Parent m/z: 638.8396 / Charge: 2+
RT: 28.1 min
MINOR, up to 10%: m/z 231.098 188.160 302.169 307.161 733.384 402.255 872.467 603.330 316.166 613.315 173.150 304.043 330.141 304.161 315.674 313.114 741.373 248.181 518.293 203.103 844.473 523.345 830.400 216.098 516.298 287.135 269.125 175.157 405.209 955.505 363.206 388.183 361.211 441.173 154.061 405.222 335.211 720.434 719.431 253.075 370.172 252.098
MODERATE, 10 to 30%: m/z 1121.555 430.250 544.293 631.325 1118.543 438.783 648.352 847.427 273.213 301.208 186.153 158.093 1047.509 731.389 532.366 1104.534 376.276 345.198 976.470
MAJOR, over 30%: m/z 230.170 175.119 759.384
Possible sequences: {"(tmt)-AENSQLTER": "99%"}
Modifications: a TMT 6/10/11-plex tag on the N-terminus; Chemical formula: C49[13C]4H90N15[15N]O20; Precursor error: +1.9 ppm; Backbone bonds with an ion: 8 of 8; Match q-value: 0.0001; Measured neutral mass: 1275.665 Da; Order not shown by the fragments: none
Labelled peaks: 175.12 (y1); 304.16 (y2); 405.21 (y3); 518.29 (y4); 733.38 (y6); 847.43 (y7); 976.47 (y8); 301.21 (b1); 430.25 (b2); 544.29 (b3); 631.33 (b4); 759.38 (b5); 872.47 (b6); 158.09 (y1-17); 287.14 (y2-17); 388.18 (y3-17); 830.40 (y7-17); 613.32 (b4-18); 741.37 (b5-18); 955.51 (b7-18); 273.21 (a1); 402.26 (a2); 516.30 (a3); 603.33 (a4); 731.39 (a5); 844.47 (a6); 203.10 (int TE-28); 216.10 (int SQ); 231.10 (int TE); 330.14 (int NSQ); 230.17 (intact tag)

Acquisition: The sample material stems from Mus musculus. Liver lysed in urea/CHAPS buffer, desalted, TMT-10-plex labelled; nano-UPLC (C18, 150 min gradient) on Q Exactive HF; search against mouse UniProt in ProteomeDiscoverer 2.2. Experimental condition: material: liver. For digestion, trypsin was used. Instrument for these spectra: Q Exactive HF.